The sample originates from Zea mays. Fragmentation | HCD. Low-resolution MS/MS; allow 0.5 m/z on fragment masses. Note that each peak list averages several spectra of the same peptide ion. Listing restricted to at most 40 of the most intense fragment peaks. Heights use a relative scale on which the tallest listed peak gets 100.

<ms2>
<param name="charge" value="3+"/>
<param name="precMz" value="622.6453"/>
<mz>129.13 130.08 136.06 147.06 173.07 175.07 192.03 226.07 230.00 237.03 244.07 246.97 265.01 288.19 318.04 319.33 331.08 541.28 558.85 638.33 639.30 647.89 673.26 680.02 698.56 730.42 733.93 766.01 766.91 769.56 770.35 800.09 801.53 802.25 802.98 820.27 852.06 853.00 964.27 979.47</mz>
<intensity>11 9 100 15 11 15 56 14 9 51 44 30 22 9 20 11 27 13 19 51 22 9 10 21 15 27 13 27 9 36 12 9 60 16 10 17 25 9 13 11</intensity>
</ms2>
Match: YTAATLEHGM[Oxidation]HPPISPK (confidence 99%)
PTMs: oxidation on M10
Formula: C83H128N22O25S
Theoretical neutral mass: 1864.9142 Da
Explained intensity: 67%
Backbone bonds with an ion: 12 of 16
Ions assigned: imm(Y) 136.06, y1+ 147.06, y2-H2O+ 226.07, a2+ 237.03, y2+ 244.07, b2-H2O+ 246.97, b2+ 265.01, b3-H2O+ 318.04, y3+ 331.08, y5+ 541.28, y10++ 558.85, y6+ 638.33, y6+ iso1 639.30, y12++ 680.02, y13++ 730.42, y14++ 766.01, y15++ 801.53, b15-H2O++ 802.98, y16++ 852.06, y9+ 979.47